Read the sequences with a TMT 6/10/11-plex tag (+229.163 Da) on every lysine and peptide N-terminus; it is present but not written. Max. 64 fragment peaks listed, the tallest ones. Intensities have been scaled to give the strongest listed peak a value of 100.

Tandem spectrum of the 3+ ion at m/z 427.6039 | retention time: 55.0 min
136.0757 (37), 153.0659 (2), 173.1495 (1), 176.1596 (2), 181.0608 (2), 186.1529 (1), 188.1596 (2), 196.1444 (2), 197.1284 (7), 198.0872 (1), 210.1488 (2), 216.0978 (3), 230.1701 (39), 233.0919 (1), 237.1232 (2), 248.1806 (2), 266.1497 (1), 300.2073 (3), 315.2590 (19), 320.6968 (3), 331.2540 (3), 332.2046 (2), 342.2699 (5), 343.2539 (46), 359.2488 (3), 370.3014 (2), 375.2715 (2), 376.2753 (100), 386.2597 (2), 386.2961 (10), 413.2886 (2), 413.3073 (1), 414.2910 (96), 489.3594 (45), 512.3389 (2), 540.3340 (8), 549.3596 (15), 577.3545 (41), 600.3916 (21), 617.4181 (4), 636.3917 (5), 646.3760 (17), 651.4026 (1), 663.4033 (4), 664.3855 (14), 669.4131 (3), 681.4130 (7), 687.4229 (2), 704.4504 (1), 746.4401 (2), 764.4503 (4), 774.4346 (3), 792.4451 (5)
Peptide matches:
  IAYSQIK - almost certain
Molecular formula: C54[13C]8H103N11[15N]2O15 | Monoisotopic mass: 1279.7906 Da | Intensity explained: 88% | Protein match: EG:100G10.7 protein (Spg7, O76867) | Position in protein: 691-697 | Precursor neutral mass: 1279.790 Da | Residues the ladder does not order: none
Peak identities: 136.0757: imm Y, 198.0872: internal SQ-H2O, 216.0978: internal SQ, 230.1701: whole tag, 315.2590: a1, 343.2539: b1, 359.2488: y1-NH3, 376.2753: y1, 386.2961: a2, 414.2910: b2, 489.3594: y2, 549.3596: a3, 577.3545: b3, 600.3916: y3-NH3, 617.4181: y3, 636.3917: a4, 646.3760: b4-H2O, 664.3855: b4, 687.4229: y4-NH3, 704.4504: y4, 764.4503: a5, 774.4346: b5-H2O, 792.4451: b5

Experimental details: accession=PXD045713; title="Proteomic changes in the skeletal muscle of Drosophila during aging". This sample is of Drosophila melanogaster origin. Conditions of this sample: run type: fraction series; strain: w1118; material: thorax (skeletal muscle), male; mixed conditions: age 1 week and 8 weeks; fraction: 7. Protein cleavage by trypsin. Instrument: Orbitrap Fusion; fragmentation: HCD.